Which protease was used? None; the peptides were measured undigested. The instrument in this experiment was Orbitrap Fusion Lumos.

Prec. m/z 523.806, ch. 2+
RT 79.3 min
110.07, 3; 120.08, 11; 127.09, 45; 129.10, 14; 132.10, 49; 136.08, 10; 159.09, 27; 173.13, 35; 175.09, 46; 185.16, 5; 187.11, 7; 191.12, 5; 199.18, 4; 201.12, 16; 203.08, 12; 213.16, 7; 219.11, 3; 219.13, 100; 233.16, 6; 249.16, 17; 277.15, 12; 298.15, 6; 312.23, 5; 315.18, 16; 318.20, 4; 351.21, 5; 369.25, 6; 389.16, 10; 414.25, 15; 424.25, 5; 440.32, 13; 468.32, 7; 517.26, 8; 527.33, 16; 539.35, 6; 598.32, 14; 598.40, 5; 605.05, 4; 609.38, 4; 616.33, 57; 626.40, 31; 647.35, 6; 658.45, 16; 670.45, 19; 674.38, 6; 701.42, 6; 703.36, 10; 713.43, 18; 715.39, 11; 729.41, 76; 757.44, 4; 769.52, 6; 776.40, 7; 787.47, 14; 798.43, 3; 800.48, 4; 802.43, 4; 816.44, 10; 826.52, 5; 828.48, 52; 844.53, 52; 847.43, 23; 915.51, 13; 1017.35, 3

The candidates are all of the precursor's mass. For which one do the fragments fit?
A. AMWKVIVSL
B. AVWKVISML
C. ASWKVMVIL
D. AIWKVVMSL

AMWKVIVSL, candidate A.

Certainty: high
Assigned peaks: 132.10 (y1+ +L) | 219.13 (y2+ +S) | 318.20 (y3+ +V) | 658.45 (y6+ +KVI) | 844.53 (y7+ +W) | 203.08 (b2+ +AM) | 389.16 (b3+ +W) | 517.26 (b4+ +K) | 616.33 (b5+ +V) | 729.41 (b6+ +I) | 828.48 (b7+ +V) | 915.51 (b8+ +S) | 201.12 (y2-H2O+) | 826.52 (y7-H2O+) | 598.32 (b5-H2O+) | 175.09 (a2+) | 701.42 (a6+) | 800.48 (a7+) | 185.16 (int(VI-CO)) | 187.11 (int(VS)) | 213.16 (int(VI)) | 312.23 (int(VIV)) | 315.18 (int(WK)) | 414.25 (int(WKV)) | 440.32 (int(KVIV)) | 527.33 (int(WKVI)) | 159.09 (immonium W)